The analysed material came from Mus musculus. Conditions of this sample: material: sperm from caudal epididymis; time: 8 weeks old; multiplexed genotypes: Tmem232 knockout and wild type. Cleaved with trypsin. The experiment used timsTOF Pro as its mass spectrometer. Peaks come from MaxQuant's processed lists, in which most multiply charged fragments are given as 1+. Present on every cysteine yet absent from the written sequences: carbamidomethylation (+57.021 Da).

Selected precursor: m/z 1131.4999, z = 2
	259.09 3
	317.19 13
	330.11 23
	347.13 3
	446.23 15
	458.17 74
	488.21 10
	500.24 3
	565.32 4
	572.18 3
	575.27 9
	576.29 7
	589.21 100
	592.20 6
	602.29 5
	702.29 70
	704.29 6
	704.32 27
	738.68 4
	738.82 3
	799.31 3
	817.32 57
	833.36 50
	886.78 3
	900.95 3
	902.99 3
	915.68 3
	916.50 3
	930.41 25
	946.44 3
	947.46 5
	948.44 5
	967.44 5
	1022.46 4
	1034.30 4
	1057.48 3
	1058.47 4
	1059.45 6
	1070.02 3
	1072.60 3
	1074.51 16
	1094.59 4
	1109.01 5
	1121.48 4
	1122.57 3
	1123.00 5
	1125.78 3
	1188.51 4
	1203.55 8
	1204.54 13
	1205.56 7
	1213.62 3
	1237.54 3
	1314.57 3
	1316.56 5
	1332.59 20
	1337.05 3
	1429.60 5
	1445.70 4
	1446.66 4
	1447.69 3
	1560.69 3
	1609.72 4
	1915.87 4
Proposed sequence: M(+15.99)AQ(-17.03)QMLDLEEQLEEEEAAR
Probability correct: 45%
Next best: M(+15.99)AQQ(-17.03)MLDLEEQLEEEEAAR (confidence 30%)
These differ only in where the modification sits.
Peak labels under the best match: 317.19: y3, 330.11: b3, 446.23: y4, 458.17: b4, 488.21: internal QMLD, 500.24: internal LEEQ, 572.18: b5-NH3, 575.27: y5, 589.21: b5, 602.29: y10 2+, 702.29: b6, 704.32: y6, 799.31: b7-H2O, 817.32: b7, 833.36: y7, 930.41: b8, 946.44: y8, 1022.46: y17 2+, 1057.48: y9-NH3, 1059.45: b9, 1074.51: y9, 1123.00: precursor-NH3 2+, 1188.51: b10, 1203.55: y10, 1314.57: y11-H2O, 1316.56: b11, 1332.59: y11, 1445.70: y12, 1560.69: y13, 1915.87: y16-NH3